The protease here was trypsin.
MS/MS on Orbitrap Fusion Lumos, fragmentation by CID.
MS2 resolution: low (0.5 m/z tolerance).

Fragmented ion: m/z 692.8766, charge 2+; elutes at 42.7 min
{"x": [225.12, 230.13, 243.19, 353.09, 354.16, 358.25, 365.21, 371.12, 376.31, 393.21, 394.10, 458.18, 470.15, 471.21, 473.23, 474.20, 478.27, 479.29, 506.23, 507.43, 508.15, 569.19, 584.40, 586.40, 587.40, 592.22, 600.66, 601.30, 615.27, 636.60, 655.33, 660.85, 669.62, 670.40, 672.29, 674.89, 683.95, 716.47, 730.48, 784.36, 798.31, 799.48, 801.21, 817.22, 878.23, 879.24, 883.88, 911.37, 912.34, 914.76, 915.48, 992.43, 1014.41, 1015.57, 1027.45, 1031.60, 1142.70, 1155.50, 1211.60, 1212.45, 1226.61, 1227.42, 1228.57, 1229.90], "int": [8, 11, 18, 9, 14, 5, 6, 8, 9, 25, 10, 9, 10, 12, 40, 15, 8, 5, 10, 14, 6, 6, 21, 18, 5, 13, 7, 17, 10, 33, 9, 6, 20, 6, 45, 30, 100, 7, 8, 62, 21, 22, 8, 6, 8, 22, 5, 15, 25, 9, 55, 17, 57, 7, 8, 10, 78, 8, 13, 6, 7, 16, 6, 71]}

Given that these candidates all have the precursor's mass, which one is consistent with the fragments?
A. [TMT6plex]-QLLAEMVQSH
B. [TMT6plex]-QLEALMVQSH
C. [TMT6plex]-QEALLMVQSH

A
Matching the b and y ions to the spectrum gives 19 for A, 16 for B and 11 for C.

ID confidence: 99%
Labelled peaks:
243.19,y2 +SH
371.12,y3 +Q
470.15,y4 +V
601.30,y5 +M
730.48,y6 +E
801.21,y7 +A
1027.45,y9 +LL
358.25,b1 +[TMT6plex]-Q
471.21,b2 +L
584.40,b3 +L
655.33,b4 +A
784.36,b5 +E
915.48,b6 +M
1014.41,b7 +V
1142.70,b8 +Q
1229.90,b9 +S
225.12,y2-H2O
353.09,y3-H2O
354.16,y3-NH3
1211.60,b9-H2O
683.95,prec-H2O 2+
1015.57,b7 iso1
1212.45,b9-H2O iso1